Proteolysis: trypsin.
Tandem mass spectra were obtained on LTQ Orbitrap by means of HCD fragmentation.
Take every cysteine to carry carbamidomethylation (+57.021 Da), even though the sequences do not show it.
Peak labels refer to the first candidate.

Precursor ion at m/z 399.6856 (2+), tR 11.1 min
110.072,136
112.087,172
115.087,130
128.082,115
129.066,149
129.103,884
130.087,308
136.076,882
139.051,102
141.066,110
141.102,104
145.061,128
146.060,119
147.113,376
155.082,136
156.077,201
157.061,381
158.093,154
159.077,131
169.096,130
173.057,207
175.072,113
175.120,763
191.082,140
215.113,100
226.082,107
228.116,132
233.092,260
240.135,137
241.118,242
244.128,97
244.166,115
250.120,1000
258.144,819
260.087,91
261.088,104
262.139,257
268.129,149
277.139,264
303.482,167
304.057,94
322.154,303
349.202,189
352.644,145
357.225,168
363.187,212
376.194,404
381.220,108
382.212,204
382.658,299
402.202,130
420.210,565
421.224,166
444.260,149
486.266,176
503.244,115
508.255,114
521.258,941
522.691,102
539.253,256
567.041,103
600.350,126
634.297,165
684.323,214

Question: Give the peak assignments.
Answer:
y1 +K: 147.113
y2 +D: 262.139
y3 +T: 363.187
y4 +G: 420.210
y5 +T: 521.258
y6 +Y: 684.323
y1-18: 129.103
y1-17: 130.087
y2-18: 244.128
y4-18: 402.202
y5-18: 503.244
b2-17: 261.088
a2: 250.120
immonium Y: 136.076

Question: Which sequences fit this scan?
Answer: NYTGTDK
Confidence: 0.99

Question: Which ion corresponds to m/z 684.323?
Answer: The peak at m/z 684.323 comes from y6, that is, the last 6 residues (YTGTDK), charge 1+.

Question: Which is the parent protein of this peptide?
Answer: Serine/threonine-protein phosphatase 4 regulatory subunit 2 (PPP4R2, Q9NY27), residues 114 to 120.

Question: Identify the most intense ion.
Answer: Ion: a2. m/z: 250.120. Corresponds to the first 2 residues (NY), charge 1+, minus CO.

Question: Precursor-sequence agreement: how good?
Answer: The m/z calculates to 399.6851, so the error is +1.4 ppm.